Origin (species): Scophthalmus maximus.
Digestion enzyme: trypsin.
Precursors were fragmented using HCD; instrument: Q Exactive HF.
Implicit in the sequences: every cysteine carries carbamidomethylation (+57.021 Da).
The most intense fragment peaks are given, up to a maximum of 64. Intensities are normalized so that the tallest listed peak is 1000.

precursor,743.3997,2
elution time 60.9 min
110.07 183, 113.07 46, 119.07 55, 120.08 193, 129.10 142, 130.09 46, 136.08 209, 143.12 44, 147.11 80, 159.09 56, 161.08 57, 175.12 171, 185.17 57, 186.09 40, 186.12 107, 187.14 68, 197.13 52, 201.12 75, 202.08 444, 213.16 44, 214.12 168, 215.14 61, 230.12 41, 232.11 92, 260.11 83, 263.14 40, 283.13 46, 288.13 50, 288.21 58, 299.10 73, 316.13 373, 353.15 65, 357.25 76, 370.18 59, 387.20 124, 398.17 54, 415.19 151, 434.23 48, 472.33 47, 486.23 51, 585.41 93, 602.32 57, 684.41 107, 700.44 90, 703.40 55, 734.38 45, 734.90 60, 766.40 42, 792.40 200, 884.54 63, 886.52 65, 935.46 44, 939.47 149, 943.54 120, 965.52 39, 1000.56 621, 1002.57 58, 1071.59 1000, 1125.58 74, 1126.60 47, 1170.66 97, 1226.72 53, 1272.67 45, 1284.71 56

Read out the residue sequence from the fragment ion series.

For the precursor at m/z 743.3997 in charge state 2+, the neutral mass is 1484.785 Da.

y-ion series, C-terminus onward, starting at 19.018 (water plus a proton):
y1 175.12: +156.10 = R
y2 288.21: +113.09 = L/I
y4 472.33: +184.12 = possibly A + L/I (order not shown)
y5 585.41: +113.08 = L/I
y6 700.44: +115.03 = D
y7 886.52: +186.08 = W
y8 943.54: +57.02 = G
y9 1000.56: +57.02 = G
y10 1071.59: +71.03 = A
y11 1170.66: +99.07 = V
y12 1284.71: +114.05 = N
Going from the last y ion to the whole peptide (MH+): 201.08 = possibly N + S (order not shown)

Here is the b series, read from the N-terminus and starting from a proton (1.007):
b2 202.08: +201.07 = possibly N + S (order not shown)
b3 316.13: +114.05 = N
b4 415.19: +99.06 = V
b5 486.23: +71.04 = A

The steps fix [201.07]NVAGGWDL[184.12]LR, where a mass stands for residues that they leave open. L = Leu or Ile.

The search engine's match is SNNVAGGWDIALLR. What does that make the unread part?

201.07: SN, 201.075 by calculation
184.12: AL, 184.121 by calculation
The whole peptide comes to 1484.774 Da, against 1484.785 measured.

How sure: very likely
Ion assignments: imm(W) = 159.09, y_1 = 175.12, int. AGG = 186.09, int. NV-CO = 186.12, b_2 = 202.08, int. NV = 214.12, a_3 = 288.13, y_2 = 288.21, b_3-NH3 = 299.10, b_3 = 316.13, a_4 = 387.20, b_4-NH3 = 398.17, b_4 = 415.19, y_4 = 472.33, b_5 = 486.23, y_5 = 585.41, y_6 = 700.44, y_7 = 886.52, y_8 = 943.54, y_9 = 1000.56, y_10 = 1071.59, y_11 = 1170.66, y_12 = 1284.71